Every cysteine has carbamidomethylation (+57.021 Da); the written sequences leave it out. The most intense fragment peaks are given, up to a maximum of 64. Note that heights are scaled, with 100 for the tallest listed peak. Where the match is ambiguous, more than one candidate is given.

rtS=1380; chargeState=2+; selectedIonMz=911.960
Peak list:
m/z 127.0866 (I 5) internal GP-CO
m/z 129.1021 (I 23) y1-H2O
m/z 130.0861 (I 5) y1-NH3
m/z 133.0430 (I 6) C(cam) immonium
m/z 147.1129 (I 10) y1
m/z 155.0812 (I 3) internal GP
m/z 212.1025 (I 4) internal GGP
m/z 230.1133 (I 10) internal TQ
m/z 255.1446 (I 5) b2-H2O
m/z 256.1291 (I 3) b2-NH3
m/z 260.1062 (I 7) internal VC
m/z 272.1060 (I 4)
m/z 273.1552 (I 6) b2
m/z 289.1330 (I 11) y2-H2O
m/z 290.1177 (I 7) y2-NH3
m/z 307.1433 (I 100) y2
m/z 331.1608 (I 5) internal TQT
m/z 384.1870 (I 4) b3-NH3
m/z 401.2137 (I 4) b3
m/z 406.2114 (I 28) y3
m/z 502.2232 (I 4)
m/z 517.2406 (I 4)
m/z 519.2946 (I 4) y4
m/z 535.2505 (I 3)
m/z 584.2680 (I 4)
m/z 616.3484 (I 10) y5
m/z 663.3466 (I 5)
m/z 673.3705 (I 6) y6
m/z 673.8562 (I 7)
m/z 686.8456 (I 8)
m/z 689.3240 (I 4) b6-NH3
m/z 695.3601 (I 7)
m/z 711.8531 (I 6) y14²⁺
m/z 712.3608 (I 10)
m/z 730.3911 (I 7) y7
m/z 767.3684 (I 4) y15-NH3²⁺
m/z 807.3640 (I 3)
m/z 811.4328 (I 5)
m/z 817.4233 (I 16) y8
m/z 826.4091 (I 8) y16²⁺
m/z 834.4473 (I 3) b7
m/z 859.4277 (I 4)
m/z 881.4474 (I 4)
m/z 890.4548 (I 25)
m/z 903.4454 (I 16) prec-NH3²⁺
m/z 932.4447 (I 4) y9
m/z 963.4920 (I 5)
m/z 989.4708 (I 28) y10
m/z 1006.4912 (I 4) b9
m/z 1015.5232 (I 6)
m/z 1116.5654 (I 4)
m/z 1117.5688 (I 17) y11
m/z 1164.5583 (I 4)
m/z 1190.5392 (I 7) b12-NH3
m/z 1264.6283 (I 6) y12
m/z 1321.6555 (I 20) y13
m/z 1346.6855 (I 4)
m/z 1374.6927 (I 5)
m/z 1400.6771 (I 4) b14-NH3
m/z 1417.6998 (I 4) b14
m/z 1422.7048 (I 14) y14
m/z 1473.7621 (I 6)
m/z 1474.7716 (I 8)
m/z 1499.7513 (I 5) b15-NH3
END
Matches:
#1 [Carbamyl]-KTQTGFKGDSGGPLVCK (confidence 99%)
Modifications: carbamylation on the N-terminus; Explained intensity: 76%; Backbone bonds with an ion: 16 of 16; From protein: Granzyme H (GZMH, P20718); Residues: 193-209; Neutral mass: 1821.905 Da

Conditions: Source organism: Homo sapiens. Conditions of this sample: clinical group: histologically normal; time: adult; material: natural killer cells; extract: basic reversed-phase peptide fractionation; method: basic reversed-phase fractionation, LTQ Orbitrap Elite; fraction: 23. Proteolysis: trypsin. Fragmented by HCD.